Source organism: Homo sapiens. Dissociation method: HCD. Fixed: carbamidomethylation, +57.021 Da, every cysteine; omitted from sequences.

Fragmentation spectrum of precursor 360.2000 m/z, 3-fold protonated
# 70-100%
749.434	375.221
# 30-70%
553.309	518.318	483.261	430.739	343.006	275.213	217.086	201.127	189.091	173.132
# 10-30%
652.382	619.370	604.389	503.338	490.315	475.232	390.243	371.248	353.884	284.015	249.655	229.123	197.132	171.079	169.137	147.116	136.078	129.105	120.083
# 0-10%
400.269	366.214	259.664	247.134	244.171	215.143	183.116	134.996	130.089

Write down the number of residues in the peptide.
Residues: 9.

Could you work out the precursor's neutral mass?
The neutral mass is 1077.578 Da, from (m/z − 1.00728) × 3.

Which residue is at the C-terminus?
Lysine, K.

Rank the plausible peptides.
LSEPVYDKK
P(correct): 95%

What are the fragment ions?
y6	749.434
b2	201.127
y2	275.213
immonium Y	136.078
y1	147.116
y6-18^2+	366.214
b2-18	183.116

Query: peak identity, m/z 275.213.
The peak at m/z 275.213 comes from y2, that is, the last 2 residues (KK), charge 1+.